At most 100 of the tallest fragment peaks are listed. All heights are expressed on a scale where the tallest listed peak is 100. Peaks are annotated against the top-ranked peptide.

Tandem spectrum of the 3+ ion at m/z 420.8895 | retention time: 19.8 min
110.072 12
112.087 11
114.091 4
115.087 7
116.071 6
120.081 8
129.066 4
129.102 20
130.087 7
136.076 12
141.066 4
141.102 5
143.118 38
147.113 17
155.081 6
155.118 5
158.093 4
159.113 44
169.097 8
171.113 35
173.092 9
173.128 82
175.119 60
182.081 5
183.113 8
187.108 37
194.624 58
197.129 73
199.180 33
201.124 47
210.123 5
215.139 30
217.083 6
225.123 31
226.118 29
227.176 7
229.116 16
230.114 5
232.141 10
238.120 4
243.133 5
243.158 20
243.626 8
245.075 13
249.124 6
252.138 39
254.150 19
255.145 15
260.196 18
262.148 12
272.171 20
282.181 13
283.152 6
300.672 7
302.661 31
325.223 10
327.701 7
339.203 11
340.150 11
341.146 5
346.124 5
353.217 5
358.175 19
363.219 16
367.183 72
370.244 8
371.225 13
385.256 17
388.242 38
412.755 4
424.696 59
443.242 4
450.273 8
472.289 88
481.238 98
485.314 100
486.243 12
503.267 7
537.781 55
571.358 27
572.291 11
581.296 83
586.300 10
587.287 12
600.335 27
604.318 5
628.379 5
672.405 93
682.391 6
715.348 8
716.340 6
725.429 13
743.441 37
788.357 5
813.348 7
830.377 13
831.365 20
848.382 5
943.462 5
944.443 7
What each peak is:
112.09 imm. R-NH3
158.09 y(1)-NH3+
159.11 a(2)+
169.10 b(2)-H2O+
175.12 y(1)+
187.11 b(2)+
194.62 y(3)++
243.63 y(4)-NH3++
252.14 y(4)++
282.18 b(3)-H2O+
302.66 y(5)++
346.12 internal DET
358.18 y(6)-H2O++
367.18 y(6)++
388.24 y(3)+
424.70 y(7)++
481.24 y(8)++
486.24 y(4)-NH3+
503.27 y(4)+
537.78 y(9)++
572.29 y(10)-H2O++
581.30 y(10)++
586.30 y(5)-H2O+
587.29 y(5)-NH3+
604.32 y(5)+
715.35 y(6)-H2O+
830.38 y(7)-H2O+
831.37 y(7)-NH3+
848.38 y(7)+
943.46 y(8)-H2O+
944.44 y(8)-NH3+
Peptide matches:
1) VSIIDETN(+0.98)GRR | confident, 99%
Mods: deamidation on N8 | Theoretical neutral mass: 1259.6470 Da | Matched intensity: 40% | Backbone bonds with an ion: 9 of 10 | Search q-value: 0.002 | Measured neutral mass: 1259.647 Da | Stretches of unproven order: G9-R10

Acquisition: Enzyme used for proteolysis: trypsin. MS instrument: Q Exactive | fragmentation: HCD.